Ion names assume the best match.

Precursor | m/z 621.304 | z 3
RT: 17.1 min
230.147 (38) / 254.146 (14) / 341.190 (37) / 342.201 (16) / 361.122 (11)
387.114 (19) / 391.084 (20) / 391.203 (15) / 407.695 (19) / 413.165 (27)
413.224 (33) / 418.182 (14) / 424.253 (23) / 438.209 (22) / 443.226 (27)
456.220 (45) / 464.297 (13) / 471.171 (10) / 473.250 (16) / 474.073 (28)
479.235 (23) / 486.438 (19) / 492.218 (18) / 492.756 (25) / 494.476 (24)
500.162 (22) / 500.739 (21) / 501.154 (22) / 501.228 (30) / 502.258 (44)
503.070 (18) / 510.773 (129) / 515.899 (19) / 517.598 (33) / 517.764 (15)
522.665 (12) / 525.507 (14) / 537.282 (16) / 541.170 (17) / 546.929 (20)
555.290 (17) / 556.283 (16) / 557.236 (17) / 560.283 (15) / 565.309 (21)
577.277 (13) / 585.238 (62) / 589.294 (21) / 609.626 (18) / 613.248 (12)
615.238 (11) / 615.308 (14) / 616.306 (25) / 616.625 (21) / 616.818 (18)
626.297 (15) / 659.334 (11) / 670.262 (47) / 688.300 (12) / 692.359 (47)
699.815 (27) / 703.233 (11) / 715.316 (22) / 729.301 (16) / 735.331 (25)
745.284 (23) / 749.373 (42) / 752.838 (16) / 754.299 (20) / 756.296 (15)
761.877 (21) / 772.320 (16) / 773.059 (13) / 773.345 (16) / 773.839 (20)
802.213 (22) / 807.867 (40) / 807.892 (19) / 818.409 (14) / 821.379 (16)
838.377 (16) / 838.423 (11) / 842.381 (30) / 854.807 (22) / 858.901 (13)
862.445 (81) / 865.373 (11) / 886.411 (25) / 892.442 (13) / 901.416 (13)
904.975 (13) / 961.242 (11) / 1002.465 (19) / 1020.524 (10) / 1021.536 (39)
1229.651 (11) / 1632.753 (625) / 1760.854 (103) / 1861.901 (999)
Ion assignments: y3 at 341.190; y4 at 456.220; y5 at 555.290; y6 at 692.359; y7 at 749.373; y8 at 862.445; y10 at 1020.524; y10(2+) at 510.773; y13(2+) at 699.815; y15 at 1632.753; y16 at 1760.854; b2 at 230.147; b6 at 729.301; b7 at 842.381; b9(2+) at 500.739; y4-18 at 438.209; y5-18 at 537.282; y9-18(2+) at 473.250; y10-17(2+) at 502.258; y12-18 at 1229.651; y15-18(2+) at 807.867; b9-17(2+) at 492.218; b11-17(2+) at 577.277; b14-17(2+) at 752.838; b15-17(2+) at 821.379; precursor-18(3+) at 615.308; precursor at 1861.901; internal-PHC[Trioxidation]NIG at 670.262
Potential peptides:
1) TKPHC[Trioxidation]NIGTIGHVDHGK (fairly high, 85%)
Modified residues: trioxidation on C5; Formula: C77H124N26O26S; Calculated mass: 1860.8901 Da; Bond coverage: 11 of 16; Source protein: Elongation factor Tu (tufA, Q99QM0); Position in protein: 9-25; Organism: Caulobacter vibrioides; Observed mass: 1860.890 Da; Order taken from the database: P3-H4, C5-N6, G8-T9, H15-K17

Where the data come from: Taxonomy: Caulobacter vibrioides NA1000. The protease used was trypsin. Acquisition was done on timsTOF Pro.